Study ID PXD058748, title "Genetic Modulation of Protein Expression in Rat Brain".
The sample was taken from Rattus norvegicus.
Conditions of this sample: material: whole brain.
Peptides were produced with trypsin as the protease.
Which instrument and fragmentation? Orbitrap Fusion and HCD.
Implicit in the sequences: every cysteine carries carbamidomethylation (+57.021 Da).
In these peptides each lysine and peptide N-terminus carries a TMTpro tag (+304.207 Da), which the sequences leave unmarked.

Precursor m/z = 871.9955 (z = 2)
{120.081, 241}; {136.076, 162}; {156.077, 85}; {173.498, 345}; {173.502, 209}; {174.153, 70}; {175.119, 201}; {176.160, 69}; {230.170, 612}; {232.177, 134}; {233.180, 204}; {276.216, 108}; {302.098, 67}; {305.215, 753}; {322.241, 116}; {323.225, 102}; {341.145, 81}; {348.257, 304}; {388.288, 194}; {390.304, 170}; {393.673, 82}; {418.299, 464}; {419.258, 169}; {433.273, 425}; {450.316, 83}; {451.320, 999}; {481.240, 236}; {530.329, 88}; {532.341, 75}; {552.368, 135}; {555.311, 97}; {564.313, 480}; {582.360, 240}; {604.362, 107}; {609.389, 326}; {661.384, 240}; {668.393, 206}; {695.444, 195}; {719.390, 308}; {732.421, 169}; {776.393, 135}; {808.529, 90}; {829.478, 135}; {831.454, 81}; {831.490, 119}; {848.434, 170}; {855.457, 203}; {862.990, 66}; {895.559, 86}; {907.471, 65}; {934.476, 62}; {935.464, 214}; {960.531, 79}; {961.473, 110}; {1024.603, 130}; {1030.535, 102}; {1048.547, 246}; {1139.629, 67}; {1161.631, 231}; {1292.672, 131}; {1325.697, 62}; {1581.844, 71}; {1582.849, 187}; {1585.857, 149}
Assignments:
451.320 y1
305.215 tag ion
418.299 b1
719.390 b4
1048.547 b7
582.360 y2
1161.631 b8
935.464 b6
695.444 y3
390.304 a1
848.434 b5
1292.672 b9
1024.603 y6
604.362 b3
1030.535 b7-H2O
808.529 y4
895.559 y5
302.098 internal-GED
1139.629 y7
862.990 prec-H2O++
907.471 a6
1325.697 y9
Peptide: LGEDESLLMK
Assignment confidence: firm
PTMs: only the fixed ones | Theoretical neutral mass: 1741.9781 Da | Intensity explained: 40% | Bond coverage: 8 of 9 | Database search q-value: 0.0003 | Protein: Protein phosphatase 6, regulatory subunit 3 (Ppp6r3, A0ABK0LZ23) | Position in protein: 96-105 | Organism: Rattus norvegicus